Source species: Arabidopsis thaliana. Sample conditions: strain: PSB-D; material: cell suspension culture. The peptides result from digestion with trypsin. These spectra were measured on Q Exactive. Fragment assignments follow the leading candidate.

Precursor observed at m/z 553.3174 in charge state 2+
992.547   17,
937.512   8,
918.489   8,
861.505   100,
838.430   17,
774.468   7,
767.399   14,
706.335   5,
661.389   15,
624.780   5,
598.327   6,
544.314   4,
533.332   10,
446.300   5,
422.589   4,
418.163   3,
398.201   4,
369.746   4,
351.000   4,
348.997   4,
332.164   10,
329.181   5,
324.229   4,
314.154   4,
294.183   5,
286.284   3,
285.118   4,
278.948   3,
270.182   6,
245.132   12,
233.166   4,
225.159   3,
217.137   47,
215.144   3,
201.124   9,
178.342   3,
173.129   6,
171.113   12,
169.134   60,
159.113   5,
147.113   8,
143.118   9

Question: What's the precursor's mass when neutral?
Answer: Evaluating 2 × (m/z − 1.00728) gives 1104.620 Da.

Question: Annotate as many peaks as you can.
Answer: y1 147.113 | y4 446.300 | y5 533.332 | y6 661.389 | y7 774.468 | y8 861.505 | y9 992.547 | b2 245.132 | b3 332.164 | b3-H2O 314.154 | a2 217.137 | p-H2O 2+ 544.314 | internal SL-CO 173.129 | internal SL 201.124 | internal SLQ 329.181

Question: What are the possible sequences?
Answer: LMSLQSSLVK
Reliability: almost certain, 99%